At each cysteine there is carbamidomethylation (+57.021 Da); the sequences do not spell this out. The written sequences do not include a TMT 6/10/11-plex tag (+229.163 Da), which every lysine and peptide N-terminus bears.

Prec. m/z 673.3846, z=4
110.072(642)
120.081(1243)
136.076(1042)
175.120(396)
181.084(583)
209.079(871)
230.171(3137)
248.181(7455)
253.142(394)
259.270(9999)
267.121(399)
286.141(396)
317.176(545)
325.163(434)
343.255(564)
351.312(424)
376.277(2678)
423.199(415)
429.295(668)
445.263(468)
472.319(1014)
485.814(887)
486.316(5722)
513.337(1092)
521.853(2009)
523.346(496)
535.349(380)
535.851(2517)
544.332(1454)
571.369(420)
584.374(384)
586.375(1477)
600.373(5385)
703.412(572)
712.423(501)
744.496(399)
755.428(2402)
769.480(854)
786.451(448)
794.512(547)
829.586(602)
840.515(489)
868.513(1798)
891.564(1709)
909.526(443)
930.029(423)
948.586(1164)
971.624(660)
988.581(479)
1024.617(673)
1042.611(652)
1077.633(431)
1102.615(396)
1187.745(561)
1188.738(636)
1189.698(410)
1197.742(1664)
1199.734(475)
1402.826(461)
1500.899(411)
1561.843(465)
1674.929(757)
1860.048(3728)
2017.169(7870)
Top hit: TNVPNIYAIGDIIEGPPLAHK, probability 0.99
Error: -4.3 ppm
Backbone bonds with an ion: 12 of 20
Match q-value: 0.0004
Neutral mass: 2689.509 Da
Order not fixed by the main ion series: T1-N2, P4-N5, Y7-A8, I9-I13, P17-L18
Ions assigned: y1+ (376.277), y2+ (513.337), y3+ (584.374), y5+ (794.512), y6+ (891.564), y7+ (948.586), y8+ (1077.633), b2+ (445.263), b3+ (544.332), b5+ (755.428), b6+ (868.513), b8+ (1102.615), y13-NH3++ (786.451), a6+ (840.515), immonium H (110.072), immonium Y (136.076), intact tag (230.171)

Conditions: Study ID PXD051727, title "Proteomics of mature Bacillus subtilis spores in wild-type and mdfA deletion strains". Source organism: Bacillus subtilis PY79. Sample details: strain: PY79; material: mature spores; extract: high pH reversed-phase peptide fraction; fraction: 8. Protease: trypsin. The data come from Orbitrap Fusion.